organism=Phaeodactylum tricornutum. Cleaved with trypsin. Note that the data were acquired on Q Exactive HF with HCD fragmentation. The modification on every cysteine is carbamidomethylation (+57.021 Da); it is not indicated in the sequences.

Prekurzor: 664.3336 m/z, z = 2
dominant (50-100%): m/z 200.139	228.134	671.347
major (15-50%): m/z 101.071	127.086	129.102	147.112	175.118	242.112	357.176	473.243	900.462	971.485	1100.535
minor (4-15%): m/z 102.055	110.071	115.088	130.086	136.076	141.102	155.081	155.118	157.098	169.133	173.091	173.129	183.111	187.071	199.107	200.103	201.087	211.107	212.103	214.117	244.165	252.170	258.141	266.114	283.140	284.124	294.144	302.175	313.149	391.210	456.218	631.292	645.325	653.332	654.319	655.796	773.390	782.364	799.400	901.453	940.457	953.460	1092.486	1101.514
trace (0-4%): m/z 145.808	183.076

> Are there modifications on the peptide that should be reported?
No, nothing to report.

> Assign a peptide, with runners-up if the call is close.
{"NLEATQPTPNSR": "almost certain"}

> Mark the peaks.
imm(Q) (101.07), imm(E) (102.06), internal AT-H2O (155.08), internal AT (173.09), y1 (175.12), internal EA-H2O (183.08), internal PT (199.11), a2 (200.14), internal EA (201.09), b2-NH3 (211.11), internal PN (212.10), b2 (228.13), internal TPN (313.15), b3 (357.18), y4-NH3 (456.22), y4 (473.24), y6-H2O (653.33), y6-NH3 (654.32), y6 (671.35), y7-NH3 (782.36), y7 (799.40), y8 (900.46), y9 (971.49), y10 (1100.54)

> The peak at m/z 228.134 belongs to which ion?
That peak, m/z 228.134, is b2: the first 2 residues (NL), charge 1+.